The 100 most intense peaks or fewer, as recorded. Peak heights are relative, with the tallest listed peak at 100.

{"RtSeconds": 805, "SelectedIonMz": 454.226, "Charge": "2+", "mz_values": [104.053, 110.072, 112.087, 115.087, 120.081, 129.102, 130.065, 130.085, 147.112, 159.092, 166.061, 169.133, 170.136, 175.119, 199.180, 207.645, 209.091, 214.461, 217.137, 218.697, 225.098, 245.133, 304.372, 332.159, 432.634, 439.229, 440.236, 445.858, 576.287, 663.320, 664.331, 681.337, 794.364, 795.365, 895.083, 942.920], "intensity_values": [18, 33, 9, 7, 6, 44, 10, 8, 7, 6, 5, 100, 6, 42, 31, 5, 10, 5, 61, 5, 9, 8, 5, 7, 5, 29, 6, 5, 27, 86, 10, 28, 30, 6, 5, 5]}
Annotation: 175.119: y1 +R, 439.229: y3 +TY, 576.287: y4 +H, 663.320: y5 +S, 794.364: y6 +M, 245.133: b2 +LM, 332.159: b3 +S, 217.137: a2, 225.098: internal SH, 104.053: immonium M, 110.072: immonium H, 112.087: immonium R-NH3, 440.236: y3 M+1, 795.365: y6 M+1
Best hit: LMSHTYR (prob. 98%)
Modified residues: none
Explained intensity: 54%
Bonds covered: 5 of 6
Neutral mass: 906.437 Da

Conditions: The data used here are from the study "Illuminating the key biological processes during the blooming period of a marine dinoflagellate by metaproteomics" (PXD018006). Species: Prorocentrum donghaiense. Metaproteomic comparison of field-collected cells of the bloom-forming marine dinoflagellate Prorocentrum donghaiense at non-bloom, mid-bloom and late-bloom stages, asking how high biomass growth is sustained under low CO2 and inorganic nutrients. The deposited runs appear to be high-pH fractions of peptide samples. The peptides result from digestion with trypsin. Fragment spectra were generated by HCD and measured on Q Exactive HF.